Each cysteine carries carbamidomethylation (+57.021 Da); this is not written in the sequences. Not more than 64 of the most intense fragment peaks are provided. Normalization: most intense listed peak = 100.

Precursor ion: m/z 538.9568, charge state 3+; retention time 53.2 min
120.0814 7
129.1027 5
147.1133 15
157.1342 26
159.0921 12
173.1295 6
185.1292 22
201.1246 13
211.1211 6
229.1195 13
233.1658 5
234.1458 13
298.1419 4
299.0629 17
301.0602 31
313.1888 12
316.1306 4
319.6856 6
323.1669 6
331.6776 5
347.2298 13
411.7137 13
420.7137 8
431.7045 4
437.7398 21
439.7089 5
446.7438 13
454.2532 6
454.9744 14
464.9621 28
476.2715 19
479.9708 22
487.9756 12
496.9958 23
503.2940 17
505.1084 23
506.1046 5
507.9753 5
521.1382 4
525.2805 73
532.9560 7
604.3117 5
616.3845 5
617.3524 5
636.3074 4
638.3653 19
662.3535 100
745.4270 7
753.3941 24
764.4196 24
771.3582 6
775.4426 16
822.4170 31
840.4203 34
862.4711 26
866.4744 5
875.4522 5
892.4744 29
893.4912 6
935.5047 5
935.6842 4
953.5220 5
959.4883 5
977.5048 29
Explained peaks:
ion	m/z
y1 +K	147.1133
y2 +S	234.1458
y3 +I	347.2298
y4 +E	476.2715
y5 +W	662.3535
y5++	331.6776
y6 +L	775.4426
y7 +S	862.4711
y8 +D	977.5048
b5	525.2805
b6 +I	638.3653
b6++	319.6856
b7 +D	753.3941
b8 +S	840.4203
b8++	420.7137
b9 +L	953.5220
y1-H2O	129.1027
y5-NH3++	323.1669
y8-H2O	959.4883
b2-NH3	211.1211
b8-H2O	822.4170
b8-H2O++	411.7137
b9-H2O	935.5047
precursor-H2O+++	532.9560
int SL-CO	173.1295
int SL	201.1246
int ID	229.1195
int PAE	298.1419
int WE	316.1306
imm(W)	159.0921
Potential peptides:
- ARPAEIDSLWEISK (confident)
Chemical formula: C72H115N19O23
Precursor error: +4.5 ppm
Protein match: NADH dehydrogenase [ubiquinone] flavoprotein 1, mitochondrial (NDUFV1, P49821)
Location: 404-417
Organism: Homo sapiens
Observed mass: 1613.849 Da
Stretches of unproven order: A1-E5

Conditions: Source organism: Homo sapiens. Peptides were fragmented with HCD.